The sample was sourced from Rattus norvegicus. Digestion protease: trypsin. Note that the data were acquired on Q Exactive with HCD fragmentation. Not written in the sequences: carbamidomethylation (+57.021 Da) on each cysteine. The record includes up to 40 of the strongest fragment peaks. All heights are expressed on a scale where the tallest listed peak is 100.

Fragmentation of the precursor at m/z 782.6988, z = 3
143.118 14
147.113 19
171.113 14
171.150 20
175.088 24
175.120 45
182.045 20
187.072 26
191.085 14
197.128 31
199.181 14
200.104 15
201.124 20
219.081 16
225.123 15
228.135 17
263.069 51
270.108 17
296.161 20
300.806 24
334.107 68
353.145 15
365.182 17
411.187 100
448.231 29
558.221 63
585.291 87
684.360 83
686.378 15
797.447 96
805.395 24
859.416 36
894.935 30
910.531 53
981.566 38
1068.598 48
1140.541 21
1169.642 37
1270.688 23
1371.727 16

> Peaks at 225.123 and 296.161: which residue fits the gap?
Between the peaks lies a gap of 71.038, matching alanine (A), for which the residue mass is 71.037.

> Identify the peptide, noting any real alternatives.
[Gln->pyro-Glu]-QIADM[Oxidation]AGCETTTSAIIVHCLR
Confidence: secure, 99%

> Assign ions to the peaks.
411.187 → b4
797.447 → y6
585.291 → y4
684.360 → y5
334.107 → internal ADM[Oxidation]
558.221 → b5
910.531 → y7
263.069 → internal DM[Oxidation]
1068.598 → y9
175.120 → y1
981.566 → y8
1169.642 → y10
859.416 → y15++
197.128 → a2
894.935 → y16++
448.231 → y3
187.072 → internal AD
1270.688 → y11
296.161 → b3
219.081 → internal M[Oxidation]A
1371.727 → y12
686.378 → y12++
225.123 → b2
191.085 → internal M[Oxidation]A-CO

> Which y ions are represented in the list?
y1, y3, y4, y5, y6, y7, y8, y9, y10, y11, y12, y15 and y16.

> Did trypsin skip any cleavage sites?
Missed sites: 0.